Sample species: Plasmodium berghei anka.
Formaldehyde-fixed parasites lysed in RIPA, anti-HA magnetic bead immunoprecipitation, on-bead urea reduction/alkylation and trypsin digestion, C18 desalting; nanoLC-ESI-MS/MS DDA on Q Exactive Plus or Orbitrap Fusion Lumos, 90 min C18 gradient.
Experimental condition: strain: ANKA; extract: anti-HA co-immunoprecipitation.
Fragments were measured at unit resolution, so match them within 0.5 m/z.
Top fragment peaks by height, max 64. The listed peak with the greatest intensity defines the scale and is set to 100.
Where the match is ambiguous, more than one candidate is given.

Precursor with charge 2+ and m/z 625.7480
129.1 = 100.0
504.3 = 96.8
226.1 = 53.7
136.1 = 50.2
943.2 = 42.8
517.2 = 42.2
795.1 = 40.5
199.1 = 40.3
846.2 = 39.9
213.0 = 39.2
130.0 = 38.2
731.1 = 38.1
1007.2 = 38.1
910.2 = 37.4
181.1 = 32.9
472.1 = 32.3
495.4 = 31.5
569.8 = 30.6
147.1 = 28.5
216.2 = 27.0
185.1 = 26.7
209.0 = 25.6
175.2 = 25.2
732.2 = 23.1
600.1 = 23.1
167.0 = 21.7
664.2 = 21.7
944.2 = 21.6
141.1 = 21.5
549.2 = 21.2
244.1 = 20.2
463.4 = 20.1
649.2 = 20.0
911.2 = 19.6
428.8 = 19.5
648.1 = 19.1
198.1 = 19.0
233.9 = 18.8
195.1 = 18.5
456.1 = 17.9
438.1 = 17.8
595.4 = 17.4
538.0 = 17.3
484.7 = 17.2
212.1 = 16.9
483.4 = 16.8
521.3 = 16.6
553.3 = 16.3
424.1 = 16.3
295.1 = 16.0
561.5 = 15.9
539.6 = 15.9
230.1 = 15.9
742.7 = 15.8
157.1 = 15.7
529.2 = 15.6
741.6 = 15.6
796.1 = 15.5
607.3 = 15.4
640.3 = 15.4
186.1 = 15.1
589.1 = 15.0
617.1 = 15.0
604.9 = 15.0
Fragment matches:
517.2	y4
664.2	y5
795.1	y6
910.2	y7
1007.2	y8
504.3	y8²⁺
244.1	b2
456.1	b4
796.1	y6 13C
911.2	y7 13C
Interpretation: ENPDMM[Oxidation]NNNR
Confidence in the match: 80%
Lower-ranked matches: ENPDM[Oxidation]MNNNR [20%]
Too few site-determining ions to place the modification firmly.
Observed mass: 1249.481 Da